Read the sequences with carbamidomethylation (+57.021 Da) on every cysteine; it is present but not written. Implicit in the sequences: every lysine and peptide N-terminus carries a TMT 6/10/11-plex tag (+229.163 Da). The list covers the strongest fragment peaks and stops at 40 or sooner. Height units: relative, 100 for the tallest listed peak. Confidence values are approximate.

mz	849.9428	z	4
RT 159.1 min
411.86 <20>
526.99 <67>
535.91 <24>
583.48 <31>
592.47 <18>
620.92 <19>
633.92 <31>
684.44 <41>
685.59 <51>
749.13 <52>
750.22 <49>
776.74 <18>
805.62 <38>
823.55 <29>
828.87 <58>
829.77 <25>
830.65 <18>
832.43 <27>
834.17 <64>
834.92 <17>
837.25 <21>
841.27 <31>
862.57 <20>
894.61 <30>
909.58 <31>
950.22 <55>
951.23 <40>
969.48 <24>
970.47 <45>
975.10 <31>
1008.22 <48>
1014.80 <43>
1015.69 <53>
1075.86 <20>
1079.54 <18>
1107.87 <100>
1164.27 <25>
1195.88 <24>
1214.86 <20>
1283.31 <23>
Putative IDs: {"VIHNEFTLGEECELETM[Oxidation]TGEKVK": "99%"}
Monoisotopic mass: 3395.7561 Da
Precursor error: -4.1 ppm
Share of listed intensity explained: 58%
Cleavages seen: 13 of 22
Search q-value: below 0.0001
Taxon: Rattus norvegicus
Order taken from the database: V1-E5, C12-E13, T16-E20
Assignments: [(411.86, "b5++"), (535.91, "b7++"), (592.47, "b8++"), (620.92, "b9++"), (633.92, "y12+++ or y7++"), (684.44, "y8++"), (685.59, "b10++"), (749.13, "y9++"), (776.74, "y16+++"), (805.62, "y10++"), (832.43, "y3"), (894.61, "b13++"), (950.22, "y12++"), (969.48, "b6"), (975.10, "b21+++"), (1008.22, "b22+++"), (1014.80, "y13++"), (1015.69, "b15++"), (1079.54, "y14++"), (1107.87, "y15++"), (1164.27, "y16++"), (1214.86, "y17++"), (1283.31, "b20++")]

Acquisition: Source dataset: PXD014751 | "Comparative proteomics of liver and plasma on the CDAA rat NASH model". The sample derives from Rattus norvegicus. Experimental condition: strain: Han Wistar (RjHan:WI); time: 12 weeks on diet; diet: CDAA and CSAA animals mixed in one TMT plex. Enzyme used for proteolysis: trypsin. Tandem mass spectra were obtained on Orbitrap Fusion Lumos by means of CID fragmentation. Fragment masses are of low resolution, good to about 0.5 m/z.